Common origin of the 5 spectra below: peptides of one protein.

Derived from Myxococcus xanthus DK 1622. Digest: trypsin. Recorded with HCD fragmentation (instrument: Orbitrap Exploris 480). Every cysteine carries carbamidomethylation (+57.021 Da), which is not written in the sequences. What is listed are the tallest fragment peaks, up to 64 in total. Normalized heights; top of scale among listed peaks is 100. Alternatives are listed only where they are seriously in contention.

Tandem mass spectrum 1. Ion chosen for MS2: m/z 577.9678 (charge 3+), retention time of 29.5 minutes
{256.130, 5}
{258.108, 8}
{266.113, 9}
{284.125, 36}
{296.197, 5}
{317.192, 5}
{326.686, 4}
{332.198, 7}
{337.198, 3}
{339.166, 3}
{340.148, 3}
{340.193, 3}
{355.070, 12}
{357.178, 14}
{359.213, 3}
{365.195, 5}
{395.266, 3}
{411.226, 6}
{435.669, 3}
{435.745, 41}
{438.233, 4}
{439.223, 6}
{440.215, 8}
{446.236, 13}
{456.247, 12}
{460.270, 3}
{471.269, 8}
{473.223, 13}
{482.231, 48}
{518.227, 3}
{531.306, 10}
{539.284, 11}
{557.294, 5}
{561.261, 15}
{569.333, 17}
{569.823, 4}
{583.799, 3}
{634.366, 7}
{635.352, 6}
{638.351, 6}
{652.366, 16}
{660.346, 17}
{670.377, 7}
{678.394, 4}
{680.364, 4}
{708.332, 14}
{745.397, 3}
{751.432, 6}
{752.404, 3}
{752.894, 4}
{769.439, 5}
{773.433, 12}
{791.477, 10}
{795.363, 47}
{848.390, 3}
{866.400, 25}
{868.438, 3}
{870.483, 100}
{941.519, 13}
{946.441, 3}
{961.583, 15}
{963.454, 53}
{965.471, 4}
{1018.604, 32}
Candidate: QEVVITVPASFDEAAR (prob. 0.99)
What each peak is:
{256.130, 5} "internal PAS"
{258.108, 8} "b(2)"
{266.113, 9} "unassigned"
{284.125, 36} "unassigned"
{296.197, 5} "unassigned"
{317.192, 5} "y(3)"
{326.686, 4} "unassigned"
{332.198, 7} "unassigned"
{337.198, 3} "unassigned"
{339.166, 3} "b(3)-H2O"
{340.148, 3} "b(3)-NH3"
{340.193, 3} "unassigned"
{355.070, 12} "unassigned"
{357.178, 14} "b(3)"
{359.213, 3} "unassigned"
{365.195, 5} "unassigned"
{395.266, 3} "unassigned"
{411.226, 6} "unassigned"
{435.669, 3} "unassigned"
{435.745, 41} "unassigned"
{438.233, 4} "b(4)-H2O"
{439.223, 6} "b(4)-NH3"
{440.215, 8} "unassigned"
{446.236, 13} "y(4)"
{456.247, 12} "b(4)"
{460.270, 3} "unassigned"
{471.269, 8} "unassigned"
{473.223, 13} "y(9)-H2O++"
{482.231, 48} "y(9)++"
{518.227, 3} "internal PASFD"
{531.306, 10} "unassigned"
{539.284, 11} "unassigned"
{557.294, 5} "unassigned"
{561.261, 15} "y(5)"
{569.333, 17} "b(5)"
{569.823, 4} "unassigned"
{583.799, 3} "unassigned"
{634.366, 7} "unassigned"
{635.352, 6} "unassigned"
{638.351, 6} "unassigned"
{652.366, 16} "b(6)-H2O"
{660.346, 17} "unassigned"
{670.377, 7} "b(6)"
{678.394, 4} "unassigned"
{680.364, 4} "unassigned"
{708.332, 14} "y(6)"
{745.397, 3} "unassigned"
{751.432, 6} "b(7)-H2O"
{752.404, 3} "unassigned"
{752.894, 4} "unassigned"
{769.439, 5} "b(7)"
{773.433, 12} "unassigned"
{791.477, 10} "unassigned"
{795.363, 47} "y(7)"
{848.390, 3} "y(8)-H2O"
{866.400, 25} "y(8)"
{868.438, 3} "unassigned"
{870.483, 100} "unassigned"
{941.519, 13} "unassigned"
{946.441, 3} "unassigned"
{961.583, 15} "unassigned"
{963.454, 53} "y(9)"
{965.471, 4} "unassigned"
{1018.604, 32} "unassigned"
Another precursor seems to contribute: HGGILQYVLR, 2+, precursor 578.33. Ions: b(4) 365.195, y(5) 678.394, y(6) 791.477, y(8) 961.583, y(9) 1018.604

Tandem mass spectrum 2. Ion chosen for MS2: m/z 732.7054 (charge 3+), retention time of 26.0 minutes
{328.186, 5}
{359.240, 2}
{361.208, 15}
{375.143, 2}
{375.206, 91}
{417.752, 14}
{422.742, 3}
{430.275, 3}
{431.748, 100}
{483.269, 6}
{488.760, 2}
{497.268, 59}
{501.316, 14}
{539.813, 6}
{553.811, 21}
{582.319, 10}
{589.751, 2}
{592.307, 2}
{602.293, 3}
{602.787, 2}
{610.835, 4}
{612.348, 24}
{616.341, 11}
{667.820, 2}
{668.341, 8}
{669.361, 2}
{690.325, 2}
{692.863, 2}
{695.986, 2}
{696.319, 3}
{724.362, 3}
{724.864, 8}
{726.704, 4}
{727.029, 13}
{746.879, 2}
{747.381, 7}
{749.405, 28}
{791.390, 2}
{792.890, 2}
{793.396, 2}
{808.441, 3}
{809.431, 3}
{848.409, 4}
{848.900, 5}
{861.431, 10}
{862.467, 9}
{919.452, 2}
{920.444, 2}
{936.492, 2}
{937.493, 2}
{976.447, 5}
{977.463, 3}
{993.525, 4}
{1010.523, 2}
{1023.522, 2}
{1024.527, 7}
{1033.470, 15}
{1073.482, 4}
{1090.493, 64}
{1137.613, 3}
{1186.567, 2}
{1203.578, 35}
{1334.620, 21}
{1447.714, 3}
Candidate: RLAVGDHLMLGGDNMDAALAR (prob. 0.99)
What each peak is:
{328.186, 5} "unassigned"
{359.240, 2} "y(3)"
{361.208, 15} "unassigned"
{375.143, 2} "unassigned"
{375.206, 91} "b(7)++"
{417.752, 14} "unassigned"
{422.742, 3} "b(8)-H2O++"
{430.275, 3} "y(4)"
{431.748, 100} "b(8)++"
{483.269, 6} "unassigned"
{488.760, 2} "b(9)-NH3++"
{497.268, 59} "b(9)++"
{501.316, 14} "y(5)"
{539.813, 6} "unassigned"
{553.811, 21} "b(10)++"
{582.319, 10} "b(11)++"
{589.751, 2} "unassigned"
{592.307, 2} "unassigned"
{602.293, 3} "y(12)++"
{602.787, 2} "unassigned"
{610.835, 4} "b(12)++"
{612.348, 24} "b(6)"
{616.341, 11} "y(6)"
{667.820, 2} "y(13)++"
{668.341, 8} "b(13)++"
{669.361, 2} "unassigned"
{690.325, 2} "unassigned"
{692.863, 2} "unassigned"
{695.986, 2} "unassigned"
{696.319, 3} "unassigned"
{724.362, 3} "y(14)++"
{724.864, 8} "unassigned"
{726.704, 4} "prec-H2O+++"
{727.029, 13} "prec-NH3+++"
{746.879, 2} "unassigned"
{747.381, 7} "y(7)"
{749.405, 28} "b(7)"
{791.390, 2} "unassigned"
{792.890, 2} "y(15)++"
{793.396, 2} "y(15)++ 13C"
{808.441, 3} "unassigned"
{809.431, 3} "unassigned"
{848.409, 4} "b(16)++"
{848.900, 5} "unassigned"
{861.431, 10} "y(8)"
{862.467, 9} "unassigned"
{919.452, 2} "b(18)++"
{920.444, 2} "unassigned"
{936.492, 2} "unassigned"
{937.493, 2} "unassigned"
{976.447, 5} "y(9)"
{977.463, 3} "unassigned"
{993.525, 4} "b(9)"
{1010.523, 2} "unassigned"
{1023.522, 2} "unassigned"
{1024.527, 7} "unassigned"
{1033.470, 15} "y(10)"
{1073.482, 4} "y(11)-NH3"
{1090.493, 64} "y(11)"
{1137.613, 3} "unassigned"
{1186.567, 2} "y(12)-NH3"
{1203.578, 35} "y(12)"
{1334.620, 21} "y(13)"
{1447.714, 3} "y(14)"

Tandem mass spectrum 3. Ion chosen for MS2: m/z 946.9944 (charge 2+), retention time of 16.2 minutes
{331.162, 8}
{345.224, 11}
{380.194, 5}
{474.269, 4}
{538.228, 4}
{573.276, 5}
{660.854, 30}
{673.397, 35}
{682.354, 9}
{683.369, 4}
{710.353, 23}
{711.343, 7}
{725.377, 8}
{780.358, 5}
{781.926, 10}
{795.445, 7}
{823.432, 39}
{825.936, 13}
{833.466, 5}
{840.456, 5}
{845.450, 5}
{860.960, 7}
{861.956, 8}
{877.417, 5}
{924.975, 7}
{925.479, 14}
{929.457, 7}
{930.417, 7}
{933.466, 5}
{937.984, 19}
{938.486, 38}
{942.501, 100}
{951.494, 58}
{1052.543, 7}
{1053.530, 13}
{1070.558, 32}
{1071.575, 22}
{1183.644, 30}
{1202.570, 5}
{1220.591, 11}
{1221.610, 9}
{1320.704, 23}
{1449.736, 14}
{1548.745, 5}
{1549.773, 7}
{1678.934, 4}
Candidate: TAASLEHLQPGDKAELGR (prob. 0.99)
What each peak is:
{331.162, 8} "b(4)"
{345.224, 11} "y(3)"
{380.194, 5} "internal LEH"
{474.269, 4} "y(4)"
{538.228, 4} "unassigned"
{573.276, 5} "unassigned"
{660.854, 30} "y(12)++"
{673.397, 35} "y(6)"
{682.354, 9} "a(7)"
{683.369, 4} "unassigned"
{710.353, 23} "b(7)"
{711.343, 7} "unassigned"
{725.377, 8} "y(13)++"
{780.358, 5} "unassigned"
{781.926, 10} "y(14)++"
{795.445, 7} "unassigned"
{823.432, 39} "b(8)"
{825.936, 13} "unassigned"
{833.466, 5} "unassigned"
{840.456, 5} "unassigned"
{845.450, 5} "y(8)"
{860.960, 7} "y(16)++"
{861.956, 8} "unassigned"
{877.417, 5} "unassigned"
{924.975, 7} "unassigned"
{925.479, 14} "y(9)-NH3"
{929.457, 7} "unassigned"
{930.417, 7} "unassigned"
{933.466, 5} "unassigned"
{937.984, 19} "prec-H2O++"
{938.486, 38} "prec-NH3++"
{942.501, 100} "y(9)"
{951.494, 58} "b(9)"
{1052.543, 7} "y(10)-H2O"
{1053.530, 13} "y(10)-NH3"
{1070.558, 32} "y(10)"
{1071.575, 22} "unassigned"
{1183.644, 30} "y(11)"
{1202.570, 5} "b(12)-H2O"
{1220.591, 11} "b(12)"
{1221.610, 9} "unassigned"
{1320.704, 23} "y(12)"
{1449.736, 14} "y(13)"
{1548.745, 5} "unassigned"
{1549.773, 7} "unassigned"
{1678.934, 4} "unassigned"

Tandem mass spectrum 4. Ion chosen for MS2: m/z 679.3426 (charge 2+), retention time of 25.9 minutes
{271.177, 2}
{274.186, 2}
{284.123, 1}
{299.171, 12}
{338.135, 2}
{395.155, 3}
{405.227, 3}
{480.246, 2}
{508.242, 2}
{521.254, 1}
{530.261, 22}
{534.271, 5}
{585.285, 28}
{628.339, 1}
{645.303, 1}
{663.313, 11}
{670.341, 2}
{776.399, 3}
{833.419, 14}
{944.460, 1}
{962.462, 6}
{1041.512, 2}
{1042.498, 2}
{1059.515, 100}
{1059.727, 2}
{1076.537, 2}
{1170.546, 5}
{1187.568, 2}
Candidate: GIQPEGLEEMVR (prob. 0.99)
What each peak is:
{271.177, 2} "a(3)"
{274.186, 2} "y(2)"
{284.123, 1} "internal PEG"
{299.171, 12} "b(3)"
{338.135, 2} "unassigned"
{395.155, 3} "unassigned"
{405.227, 3} "y(3)"
{480.246, 2} "unassigned"
{508.242, 2} "b(5)-NH3"
{521.254, 1} "y(9)-H2O++"
{530.261, 22} "y(9)++"
{534.271, 5} "y(4)"
{585.285, 28} "y(10)-H2O++"
{628.339, 1} "unassigned"
{645.303, 1} "y(5)-H2O"
{663.313, 11} "y(5)"
{670.341, 2} "prec-H2O++"
{776.399, 3} "y(6)"
{833.419, 14} "y(7)"
{944.460, 1} "unassigned"
{962.462, 6} "y(8)"
{1041.512, 2} "y(9)-H2O"
{1042.498, 2} "unassigned"
{1059.515, 100} "y(9)"
{1059.727, 2} "unassigned"
{1076.537, 2} "unassigned"
{1170.546, 5} "y(10)-NH3"
{1187.568, 2} "y(10)"

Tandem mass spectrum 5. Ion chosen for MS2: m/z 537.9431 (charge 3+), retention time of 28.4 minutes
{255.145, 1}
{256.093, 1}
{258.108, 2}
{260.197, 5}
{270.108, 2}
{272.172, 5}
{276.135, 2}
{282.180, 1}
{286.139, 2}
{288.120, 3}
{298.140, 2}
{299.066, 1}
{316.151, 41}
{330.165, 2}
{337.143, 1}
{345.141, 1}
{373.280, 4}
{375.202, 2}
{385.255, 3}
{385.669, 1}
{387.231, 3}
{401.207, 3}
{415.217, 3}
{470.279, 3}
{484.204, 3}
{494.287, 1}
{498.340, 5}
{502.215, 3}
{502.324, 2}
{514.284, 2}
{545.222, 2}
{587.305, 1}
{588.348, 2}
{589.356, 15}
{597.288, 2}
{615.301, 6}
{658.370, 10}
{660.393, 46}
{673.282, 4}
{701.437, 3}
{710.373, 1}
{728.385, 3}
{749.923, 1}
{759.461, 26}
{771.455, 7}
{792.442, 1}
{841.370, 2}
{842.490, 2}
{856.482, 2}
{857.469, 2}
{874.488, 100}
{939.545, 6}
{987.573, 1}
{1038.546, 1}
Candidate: AADSAEQPALCLIPR (prob. 0.99)
What each peak is:
{255.145, 1} "y(2)-NH3"
{256.093, 1} "unassigned"
{258.108, 2} "b(3)"
{260.197, 5} "unassigned"
{270.108, 2} "unassigned"
{272.172, 5} "y(2)"
{276.135, 2} "unassigned"
{282.180, 1} "unassigned"
{286.139, 2} "unassigned"
{288.120, 3} "unassigned"
{298.140, 2} "unassigned"
{299.066, 1} "unassigned"
{316.151, 41} "unassigned"
{330.165, 2} "unassigned"
{337.143, 1} "unassigned"
{345.141, 1} "b(4)"
{373.280, 4} "unassigned"
{375.202, 2} "unassigned"
{385.255, 3} "y(3)"
{385.669, 1} "unassigned"
{387.231, 3} "unassigned"
{401.207, 3} "unassigned"
{415.217, 3} "unassigned"
{470.279, 3} "y(8)++"
{484.204, 3} "unassigned"
{494.287, 1} "unassigned"
{498.340, 5} "y(4)"
{502.215, 3} "unassigned"
{502.324, 2} "unassigned"
{514.284, 2} "unassigned"
{545.222, 2} "b(6)"
{587.305, 1} "unassigned"
{588.348, 2} "unassigned"
{589.356, 15} "unassigned"
{597.288, 2} "unassigned"
{615.301, 6} "unassigned"
{658.370, 10} "y(5)"
{660.393, 46} "unassigned"
{673.282, 4} "b(7)"
{701.437, 3} "unassigned"
{710.373, 1} "unassigned"
{728.385, 3} "unassigned"
{749.923, 1} "unassigned"
{759.461, 26} "unassigned"
{771.455, 7} "y(6)"
{792.442, 1} "unassigned"
{841.370, 2} "b(9)"
{842.490, 2} "y(7)"
{856.482, 2} "unassigned"
{857.469, 2} "unassigned"
{874.488, 100} "unassigned"
{939.545, 6} "y(8)"
{987.573, 1} "unassigned"
{1038.546, 1} "unassigned"
Another precursor seems to contribute: SLDVASELLK, 2+, precursor 537.81. Ions: y(2) 260.197, b(3) 316.151, y(3) 373.280, b(4) 415.217, y(4) 502.324, y(5) 589.356, y(6) 660.393, y(7) 759.461, y(8) 874.488, y(9) 987.573

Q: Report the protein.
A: Heat shock protein 70 family protein (MXAN_5323, Q1D1K0).

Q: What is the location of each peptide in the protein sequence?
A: QEVVITVPASFDEAAR (153-168), RLAVGDHLMLGGDNMDAALAR (242-262), AADSAEQPALCLIPR (477-491), GIQPEGLEEMVR (767-778), TAASLEHLQPGDKAELGR (779-796).

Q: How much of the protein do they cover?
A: They cover 9% of the protein, 82 of its 925 residues.